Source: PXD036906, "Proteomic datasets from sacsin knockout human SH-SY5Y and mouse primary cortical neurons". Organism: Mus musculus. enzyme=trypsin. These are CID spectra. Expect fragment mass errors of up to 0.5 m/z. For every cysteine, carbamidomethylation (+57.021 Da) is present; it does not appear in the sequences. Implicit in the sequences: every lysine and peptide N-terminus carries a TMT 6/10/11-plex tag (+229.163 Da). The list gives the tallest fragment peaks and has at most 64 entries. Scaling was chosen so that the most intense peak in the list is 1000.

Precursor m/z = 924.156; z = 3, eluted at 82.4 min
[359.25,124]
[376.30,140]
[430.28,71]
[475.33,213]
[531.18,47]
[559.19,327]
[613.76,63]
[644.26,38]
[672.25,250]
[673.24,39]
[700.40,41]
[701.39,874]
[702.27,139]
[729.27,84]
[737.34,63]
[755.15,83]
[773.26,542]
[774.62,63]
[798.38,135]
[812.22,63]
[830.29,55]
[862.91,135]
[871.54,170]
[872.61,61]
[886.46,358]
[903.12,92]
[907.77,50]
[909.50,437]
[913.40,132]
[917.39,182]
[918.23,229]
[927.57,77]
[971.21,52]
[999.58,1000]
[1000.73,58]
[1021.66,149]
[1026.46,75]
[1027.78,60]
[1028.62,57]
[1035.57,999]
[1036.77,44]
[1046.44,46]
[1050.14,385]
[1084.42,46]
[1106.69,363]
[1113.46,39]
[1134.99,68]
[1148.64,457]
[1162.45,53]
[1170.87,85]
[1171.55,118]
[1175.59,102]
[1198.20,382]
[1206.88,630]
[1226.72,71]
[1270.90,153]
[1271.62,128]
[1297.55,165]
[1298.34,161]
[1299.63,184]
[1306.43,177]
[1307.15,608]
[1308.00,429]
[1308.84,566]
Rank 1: EAELTPENIAAAREESEPEVK (confidence 99%)
Chemical formula: C113[13C]8H198N28[15N]2O43
Calculated mass: 2769.4438 Da
Cleavages seen: 16 of 20
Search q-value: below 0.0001
From protein: Microtubule-associated protein 1A (Map1a, Q9QYR6)
Order not fixed by the main ion series: P6-E7, I9-A10, A11-R13
Fragment annotation:
mz,ion
376.30,y1+
430.28,b2+
475.33,y2+
531.18,a3+
559.19,b3+
644.26,a4+
672.25,b4+
673.24,b4+ isotope
701.39,y4+
702.27,y4+ isotope
737.34,y11++
773.26,b5+ or y12++
798.38,b13++
830.29,y5+
862.91,b14++
886.46,y14++
917.39,y6+
927.57,b15++
999.58,y16++
1026.46,b17-H2O++
1035.57,b17++
1046.44,y7+
1050.14,y17++
1084.42,b18++
1106.69,y18++
1113.46,b8+
1148.64,b19++
1171.55,y19++
1175.59,y8+
1198.20,b20++
1206.88,y20++
1297.55,b10+